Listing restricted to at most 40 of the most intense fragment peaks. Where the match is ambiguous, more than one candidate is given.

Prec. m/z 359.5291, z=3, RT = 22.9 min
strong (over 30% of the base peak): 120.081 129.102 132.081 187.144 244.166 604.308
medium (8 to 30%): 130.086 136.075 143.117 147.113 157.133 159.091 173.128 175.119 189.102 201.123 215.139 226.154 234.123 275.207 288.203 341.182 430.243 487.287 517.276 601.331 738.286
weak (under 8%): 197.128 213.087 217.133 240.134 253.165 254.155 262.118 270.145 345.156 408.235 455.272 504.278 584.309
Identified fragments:
147.11  y1 +K
275.21  y2 +K
487.29  y4 +PD
601.33  y5 +N
408.24  y7(2+) +TL
262.12  b2 +(cam)-GF
129.10  y1-18
130.09  y1-17
584.31  y5-17
345.16  b3-18
234.12  a2
341.18  PDK internal
120.08  Imm-F
Interpretation: (cam)-GFTLNPDKK
Confidence in the match: leaning, 65%
Neutral mass: 1075.565 Da

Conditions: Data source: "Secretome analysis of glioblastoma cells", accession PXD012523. The material is from Homo sapiens. Conditions of this sample: strain: LN308 glioblastoma cell line; material: conditioned medium (secretome); medium: serum-free DMEM; extract: ethanol-precipitated proteins, tryptic digest. The proteins underwent trypsin digestion. These are HCD spectra acquired on Q Exactive.